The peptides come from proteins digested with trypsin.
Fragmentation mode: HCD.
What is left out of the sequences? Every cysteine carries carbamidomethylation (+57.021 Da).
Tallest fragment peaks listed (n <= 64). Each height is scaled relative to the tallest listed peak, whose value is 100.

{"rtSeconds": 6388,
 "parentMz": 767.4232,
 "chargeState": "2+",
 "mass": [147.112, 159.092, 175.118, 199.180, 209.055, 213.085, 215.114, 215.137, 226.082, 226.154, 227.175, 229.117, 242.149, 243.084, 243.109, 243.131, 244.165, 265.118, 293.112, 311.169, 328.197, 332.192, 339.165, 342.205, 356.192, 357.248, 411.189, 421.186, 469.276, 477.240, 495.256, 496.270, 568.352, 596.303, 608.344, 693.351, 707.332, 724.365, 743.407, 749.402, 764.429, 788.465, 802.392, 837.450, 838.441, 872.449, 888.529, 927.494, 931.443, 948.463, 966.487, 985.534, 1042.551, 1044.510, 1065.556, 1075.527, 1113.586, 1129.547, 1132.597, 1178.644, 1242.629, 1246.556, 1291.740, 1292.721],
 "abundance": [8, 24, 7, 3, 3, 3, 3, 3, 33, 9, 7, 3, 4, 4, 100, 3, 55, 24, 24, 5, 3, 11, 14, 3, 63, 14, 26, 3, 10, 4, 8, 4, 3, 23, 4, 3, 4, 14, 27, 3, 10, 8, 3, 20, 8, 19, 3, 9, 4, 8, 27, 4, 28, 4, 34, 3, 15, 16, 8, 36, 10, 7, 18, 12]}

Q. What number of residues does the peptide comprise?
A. Length: 13 residues.

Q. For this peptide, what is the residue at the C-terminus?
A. Residue: lysine (K).

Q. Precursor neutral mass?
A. The m/z less the proton mass (1.00728), all multiplied by 2, is 1532.832 Da.

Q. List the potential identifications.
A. {"NQILVELQTYNAK": "90%"}

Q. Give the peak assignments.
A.
mz,ion
147.112,y1
332.192,y3
495.256,y4
596.303,y5
724.365,y6
837.450,y7
966.487,y8
1065.556,y9
1178.644,y10
1291.740,y11
243.109,b2
356.192,b3
469.276,b4
568.352,b5
707.332,y6-NH3
226.082,b2-NH3
339.165,b3-NH3
215.114,a2
328.197,a3
199.180,int. IL-CO
227.175,int. IL
229.117,int. VE
242.149,int. QI
265.118,int. TY
342.205,int. LVE

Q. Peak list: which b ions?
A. b2, b3, b4 and b5.

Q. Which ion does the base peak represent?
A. The peak at m/z 243.109 is b2: the first 2 residues (NQ), charge 1+.

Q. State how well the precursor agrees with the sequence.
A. From the calculated m/z, 767.4172, an error of +7.8 ppm follows.